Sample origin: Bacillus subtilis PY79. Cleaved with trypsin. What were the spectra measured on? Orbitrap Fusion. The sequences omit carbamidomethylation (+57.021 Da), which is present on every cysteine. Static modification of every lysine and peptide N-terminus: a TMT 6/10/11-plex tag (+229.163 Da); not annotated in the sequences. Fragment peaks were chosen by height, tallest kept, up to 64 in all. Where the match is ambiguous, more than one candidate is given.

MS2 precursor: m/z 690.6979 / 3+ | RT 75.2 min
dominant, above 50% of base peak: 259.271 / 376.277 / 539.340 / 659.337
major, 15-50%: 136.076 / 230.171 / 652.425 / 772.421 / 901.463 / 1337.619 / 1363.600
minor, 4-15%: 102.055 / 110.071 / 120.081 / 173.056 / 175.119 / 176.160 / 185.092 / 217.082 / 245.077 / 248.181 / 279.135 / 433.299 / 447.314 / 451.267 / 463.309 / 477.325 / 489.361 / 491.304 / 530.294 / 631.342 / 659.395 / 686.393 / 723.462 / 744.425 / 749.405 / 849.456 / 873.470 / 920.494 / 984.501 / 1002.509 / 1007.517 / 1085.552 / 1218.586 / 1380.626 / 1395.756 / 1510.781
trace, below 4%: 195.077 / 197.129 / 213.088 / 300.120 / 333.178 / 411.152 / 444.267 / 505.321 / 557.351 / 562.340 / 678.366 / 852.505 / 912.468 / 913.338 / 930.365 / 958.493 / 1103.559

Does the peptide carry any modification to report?
No, none to report.

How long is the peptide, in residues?
It contains 13 residues.

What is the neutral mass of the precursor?
Take the m/z, subtract 1.00728, multiply what remains by 3, and you get 2069.072 Da.

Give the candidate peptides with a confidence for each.
WNEIETTDEALYK 99%

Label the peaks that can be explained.
- immonium E, 102.055
- immonium Y, 136.076
- int TD, 217.082
- tag ion, 230.171
- int DE, 245.077
- y1, 376.277
- b2, 530.294
- y2, 539.340
- a3, 631.342
- y3, 652.425
- b3, 659.337
- y4, 723.462
- a4, 744.425
- b4, 772.421
- y5, 852.505
- a5, 873.470
- b5, 901.463
- b6-H2O, 984.501
- b6, 1002.509
- b7-H2O, 1085.552
- b7, 1103.559
- b8, 1218.586

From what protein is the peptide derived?
Aconitate hydratase A (citB, P09339), residues 636 to 648.